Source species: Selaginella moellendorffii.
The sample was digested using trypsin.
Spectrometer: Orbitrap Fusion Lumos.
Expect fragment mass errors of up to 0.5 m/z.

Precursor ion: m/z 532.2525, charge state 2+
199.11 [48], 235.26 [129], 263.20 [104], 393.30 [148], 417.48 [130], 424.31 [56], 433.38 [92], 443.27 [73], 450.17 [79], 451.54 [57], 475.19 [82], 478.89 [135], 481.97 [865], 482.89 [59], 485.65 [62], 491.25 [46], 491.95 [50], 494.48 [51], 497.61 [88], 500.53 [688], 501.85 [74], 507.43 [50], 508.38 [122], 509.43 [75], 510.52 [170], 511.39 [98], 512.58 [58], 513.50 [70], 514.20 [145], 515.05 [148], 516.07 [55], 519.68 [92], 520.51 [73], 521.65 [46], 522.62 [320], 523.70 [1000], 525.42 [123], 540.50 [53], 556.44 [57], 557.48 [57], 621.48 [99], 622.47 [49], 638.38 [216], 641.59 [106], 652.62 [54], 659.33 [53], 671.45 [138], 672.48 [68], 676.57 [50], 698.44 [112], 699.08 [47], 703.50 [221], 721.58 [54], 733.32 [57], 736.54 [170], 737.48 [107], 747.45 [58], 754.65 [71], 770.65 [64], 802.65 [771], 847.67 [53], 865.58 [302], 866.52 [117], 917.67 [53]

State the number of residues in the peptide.
Residues: 9.

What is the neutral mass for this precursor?
First m/z − 1.00728, then × 2: 1062.490 Da.

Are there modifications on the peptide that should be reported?
Yes, modified as follows: oxidation on M8.

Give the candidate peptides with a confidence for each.
* TPEDIDVM[Oxidation]K [firm, 99%]

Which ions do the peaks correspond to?
523.70  p-H2O²⁺
481.97  y8²⁺
865.58  y7
736.54  y6
393.30  y3
671.45  b6
508.38  y4
866.52  y7 isotope
737.48  y6 isotope
621.48  y5
433.38  y7²⁺
443.27  b4
672.48  b6 isotope
556.44  b5
917.67  b8
622.47  y5 isotope
199.11  b2
491.25  y4-NH3